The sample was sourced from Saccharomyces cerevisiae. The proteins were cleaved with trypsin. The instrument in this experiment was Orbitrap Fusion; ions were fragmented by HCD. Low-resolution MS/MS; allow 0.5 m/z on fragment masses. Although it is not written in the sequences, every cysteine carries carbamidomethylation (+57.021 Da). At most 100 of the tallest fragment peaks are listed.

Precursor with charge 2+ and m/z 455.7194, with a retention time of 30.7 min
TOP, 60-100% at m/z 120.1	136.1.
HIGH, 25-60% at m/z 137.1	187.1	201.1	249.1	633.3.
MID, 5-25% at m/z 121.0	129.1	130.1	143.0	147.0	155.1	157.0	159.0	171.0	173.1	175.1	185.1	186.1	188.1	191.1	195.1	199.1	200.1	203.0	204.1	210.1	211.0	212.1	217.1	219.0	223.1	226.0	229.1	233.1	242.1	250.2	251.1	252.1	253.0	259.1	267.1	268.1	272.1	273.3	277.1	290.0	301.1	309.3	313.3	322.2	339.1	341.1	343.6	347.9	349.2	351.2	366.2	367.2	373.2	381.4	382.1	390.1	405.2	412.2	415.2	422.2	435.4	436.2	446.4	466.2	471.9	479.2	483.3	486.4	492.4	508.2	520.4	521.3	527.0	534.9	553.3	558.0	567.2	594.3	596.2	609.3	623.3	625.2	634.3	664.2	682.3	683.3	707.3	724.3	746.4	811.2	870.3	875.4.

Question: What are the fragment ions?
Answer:
147.0  y1 +K
204.1  y2 +G
390.1  y3 +W
553.3  y4 +Y
277.1  y4++
682.3  y5 +E
229.1  b2 +VE
521.3  b4 +EY
707.3  b5 +W
129.1  y1-H2O
187.1  y2-NH3
373.2  y3-NH3
664.2  y5-H2O
211.0  b2-H2O
201.1  a2
136.1  immonium Y
159.0  immonium W
683.3  y5 isotope

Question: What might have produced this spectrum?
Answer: VEEYWGK
Reliability: 99%
Next best: none

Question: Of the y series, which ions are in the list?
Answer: y1, y2, y3, y4 and y5.

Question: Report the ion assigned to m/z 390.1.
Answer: Assignment for m/z 390.1: y3, i.e. the last 3 residues (WGK), charge 1+.

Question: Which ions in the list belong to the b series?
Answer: b2, b4 and b5.

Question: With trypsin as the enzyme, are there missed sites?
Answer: Zero missed sites.